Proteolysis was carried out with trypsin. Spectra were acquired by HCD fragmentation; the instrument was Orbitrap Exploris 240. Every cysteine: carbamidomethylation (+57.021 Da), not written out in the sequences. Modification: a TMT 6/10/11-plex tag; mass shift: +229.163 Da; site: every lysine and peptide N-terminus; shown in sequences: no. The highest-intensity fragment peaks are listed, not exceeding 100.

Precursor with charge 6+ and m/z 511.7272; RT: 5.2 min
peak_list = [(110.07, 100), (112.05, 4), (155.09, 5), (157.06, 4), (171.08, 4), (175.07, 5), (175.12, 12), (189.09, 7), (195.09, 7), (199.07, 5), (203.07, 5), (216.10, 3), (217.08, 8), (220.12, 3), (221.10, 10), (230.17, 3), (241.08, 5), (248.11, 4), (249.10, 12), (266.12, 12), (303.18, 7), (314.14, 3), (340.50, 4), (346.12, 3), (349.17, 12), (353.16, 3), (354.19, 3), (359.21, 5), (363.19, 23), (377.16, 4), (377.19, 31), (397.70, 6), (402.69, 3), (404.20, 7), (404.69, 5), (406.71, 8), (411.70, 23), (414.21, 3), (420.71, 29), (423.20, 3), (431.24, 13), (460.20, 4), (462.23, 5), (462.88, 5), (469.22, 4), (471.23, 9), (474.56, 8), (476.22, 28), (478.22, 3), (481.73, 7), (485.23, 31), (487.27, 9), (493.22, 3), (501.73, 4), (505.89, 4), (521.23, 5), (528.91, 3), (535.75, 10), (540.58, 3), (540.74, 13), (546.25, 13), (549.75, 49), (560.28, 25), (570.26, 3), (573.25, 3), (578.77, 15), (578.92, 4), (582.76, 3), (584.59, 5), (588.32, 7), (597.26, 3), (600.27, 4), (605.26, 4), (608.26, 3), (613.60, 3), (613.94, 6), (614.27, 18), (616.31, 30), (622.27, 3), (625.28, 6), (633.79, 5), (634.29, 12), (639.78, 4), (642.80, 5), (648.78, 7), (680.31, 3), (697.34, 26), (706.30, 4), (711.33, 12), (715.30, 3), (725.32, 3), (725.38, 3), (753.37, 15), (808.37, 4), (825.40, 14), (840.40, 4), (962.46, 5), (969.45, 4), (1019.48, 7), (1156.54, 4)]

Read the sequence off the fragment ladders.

The precursor at m/z 511.7272 with charge 6+ has a neutral mass of 3064.320 Da.

y ladder, read from the C-terminal end, beginning with water plus a proton (19.018):
y1 175.12: +156.10 = R
y2 303.18: +128.06 = Q
y3 431.24: +128.06 = Q
y4 560.28: +129.04 = E
y5 697.34: +137.06 = H
y6 825.40: +128.06 = Q
y7 962.46: +137.06 = H
y8 1019.48: +57.02 = G
y9 1156.54: +137.06 = H
From the last y ion to the intact peptide (MH+): 1908.79 = residues left unassigned

b ions, from the N-terminus, starting at a proton (1.007):
b1 359.21: +358.20 = E with the terminal +229.16
b2 487.27: +128.06 = Q
b3 616.31: +129.04 = E
b4 753.37: +137.06 = H
b5 840.40: +87.03 = S
b6 969.45: +129.05 = E

Given the precursor mass, the b ion at 969.45 and the y ion at 1156.54 break bonds that are 940.34 apart: residues left unassigned

So far the sequence reads EQEHSE[gap 940.34]HGHQHEQQR, with masses in place of the unread parts.

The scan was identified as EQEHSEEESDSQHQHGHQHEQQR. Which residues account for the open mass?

Gap 940.34 -> EESDSQHQ (940.352)
Total: 3064.321 Da calculated, 3064.320 Da from the precursor.

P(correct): 99%
Peak identities: 175.12 y1; 303.18 y2; 431.24 y3; 560.28 y4; 697.34 y5; 349.17 y5^2; 825.40 y6; 962.46 y7; 481.73 y7^2; 1019.48 y8; 340.50 y8^3; 1156.54 y9; 578.77 y9^2; 642.80 y10^2; 711.33 y11^2; 474.56 y11^3; 546.25 y13^3; 584.59 y14^3; 613.60 y15^3; 359.21 b1; 487.27 b2; 616.31 b3; 753.37 b4; 377.19 b4^2; 840.40 b5; 420.71 b5^2; 969.45 b6; 485.23 b6^2; 549.75 b7^2; 614.27 b8^2; 715.30 b10^2; 414.21 y3-NH3; 680.31 y5-NH3; 808.37 y6-NH3; 404.20 y6-H2O^2; 404.69 y6-NH3^2; 501.73 y8-NH3^2; 570.26 y9-NH3^2; 633.79 y10-H2O^2; 634.29 y10-NH3^2; 411.70 b5-H2O^2; 476.22 b6-H2O^2; 540.74 b7-H2O^2; 605.26 b8-H2O^2; 648.78 b9-H2O^2; 706.30 b10-H2O^2; 588.32 a3; 725.38 a4; 175.07 int SD-CO; 189.09 int SE-CO; 195.09 int HG; 199.07 int SE-H2O; 203.07 int SD; 216.10 int SQ; 217.08 int SE; 266.12 int QH; 346.12 int SEE; 353.16 int SQH; 460.20 int HQHG; 110.07 imm H; 230.17 tag ion; 613.94 y15^3 13C